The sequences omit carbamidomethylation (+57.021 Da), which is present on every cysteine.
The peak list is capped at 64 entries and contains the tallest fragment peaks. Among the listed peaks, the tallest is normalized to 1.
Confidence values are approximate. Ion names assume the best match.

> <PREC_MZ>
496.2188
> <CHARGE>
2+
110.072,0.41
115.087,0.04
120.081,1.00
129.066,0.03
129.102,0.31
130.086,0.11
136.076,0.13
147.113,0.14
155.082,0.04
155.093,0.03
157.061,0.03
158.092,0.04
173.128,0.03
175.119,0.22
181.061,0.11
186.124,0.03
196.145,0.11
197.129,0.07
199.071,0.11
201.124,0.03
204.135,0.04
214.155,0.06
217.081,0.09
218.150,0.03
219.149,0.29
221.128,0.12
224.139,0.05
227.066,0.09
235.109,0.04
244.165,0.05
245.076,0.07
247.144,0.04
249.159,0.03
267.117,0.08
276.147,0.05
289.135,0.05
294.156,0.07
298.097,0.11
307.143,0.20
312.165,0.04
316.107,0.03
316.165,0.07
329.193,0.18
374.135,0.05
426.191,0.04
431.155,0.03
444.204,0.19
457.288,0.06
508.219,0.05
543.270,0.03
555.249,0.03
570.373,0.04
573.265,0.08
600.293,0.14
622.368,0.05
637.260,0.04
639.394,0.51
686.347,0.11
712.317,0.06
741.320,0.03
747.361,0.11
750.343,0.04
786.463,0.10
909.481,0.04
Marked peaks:
mz,ion
147.113,y1
307.143,y2
444.204,y3
543.270,y4
600.293,y5
747.361,y6
245.076,b2
129.102,y1-H2O
130.086,y1-NH3
289.135,y2-H2O
426.191,y3-H2O
227.066,b2-H2O
374.135,b3-H2O
431.155,b4-H2O
217.081,a2
294.156,int GVH
110.072,Imm-H
120.081,Imm-F
Possible peptides:
- EDFGVHCK	99%
Modifications: only the fixed ones
Theoretical neutral mass: 990.4229 Da
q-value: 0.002
Peptide ends: one end was not made by the enzyme
Order taken from the database: E1-D2

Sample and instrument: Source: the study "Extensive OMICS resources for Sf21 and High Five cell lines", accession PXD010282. The study covers Spodoptera frugiperda and Trichoplusia ni. Sample details: strain: Sf21; material: cells; extract: tryptic peptides, high pH reversed-phase prefractionated; method: MaxQuant Andromeda peak list, HCD FTMS. Digestion: trypsin. Where isotope peaks gave a fragment's charge, it was converted to its singly charged m/z.